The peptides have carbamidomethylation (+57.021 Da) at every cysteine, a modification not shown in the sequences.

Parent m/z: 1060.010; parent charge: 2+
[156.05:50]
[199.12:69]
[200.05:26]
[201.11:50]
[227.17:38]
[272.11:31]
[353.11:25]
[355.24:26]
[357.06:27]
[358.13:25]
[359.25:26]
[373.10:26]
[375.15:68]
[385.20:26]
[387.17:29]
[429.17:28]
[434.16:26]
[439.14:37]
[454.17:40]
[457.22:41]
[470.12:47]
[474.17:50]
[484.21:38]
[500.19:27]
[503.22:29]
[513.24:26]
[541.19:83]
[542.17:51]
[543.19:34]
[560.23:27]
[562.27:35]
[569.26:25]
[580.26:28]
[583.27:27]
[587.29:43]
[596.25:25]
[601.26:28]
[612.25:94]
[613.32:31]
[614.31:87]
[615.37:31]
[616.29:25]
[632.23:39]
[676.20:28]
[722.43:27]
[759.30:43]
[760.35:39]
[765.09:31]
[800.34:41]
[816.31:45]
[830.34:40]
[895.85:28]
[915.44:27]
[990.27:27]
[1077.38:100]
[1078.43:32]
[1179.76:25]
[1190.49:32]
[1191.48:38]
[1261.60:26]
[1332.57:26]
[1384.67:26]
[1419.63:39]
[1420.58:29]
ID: LISDGDVSAAISCAFAGTNIH, 0.99
Mods: only the fixed ones
Chemical formula: C90H143N25O32S
Calculated mass: 2118.0052 Da
Backbone bonds with an ion: 15 of 20
Protein: D-fructose 1,6-bisphosphatase class 2/sedoheptulose 1,7-bisphosphatase (Tery_0948, Q117I5)
Protein positions: 195-215
Observed mass: 2118.005 Da
Residues the ladder does not order: S3-D4, G5-D6, T18-I20
Annotated peaks: 156.05 = y1, 199.12 = a2, 227.17 = b2, 429.17 = b4, 484.21 = y4, 541.19 = y5, 583.27 = b6-H2O, 596.25 = y11 2+, 601.26 = b6, 612.25 = y6, 613.32 = y6 isotope, 759.30 = y7, 830.34 = y8, 990.27 = y9, 1077.38 = y10, 1078.43 = y10 isotope, 1190.49 = y11, 1261.60 = y12, 1332.57 = y13, 1419.63 = y14, 1420.58 = y14 isotope

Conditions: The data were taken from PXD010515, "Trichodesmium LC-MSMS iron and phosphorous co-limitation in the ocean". The sample was taken from Trichodesmium erythraeum IMS101. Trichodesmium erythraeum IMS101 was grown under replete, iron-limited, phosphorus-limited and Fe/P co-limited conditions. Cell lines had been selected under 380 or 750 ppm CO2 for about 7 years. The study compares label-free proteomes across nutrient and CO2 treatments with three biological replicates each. Conditions of this sample: strain: IMS101. Proteolysis: trypsin. The instrument used was Orbitrap Fusion. Fragment tolerance: 0.5 m/z.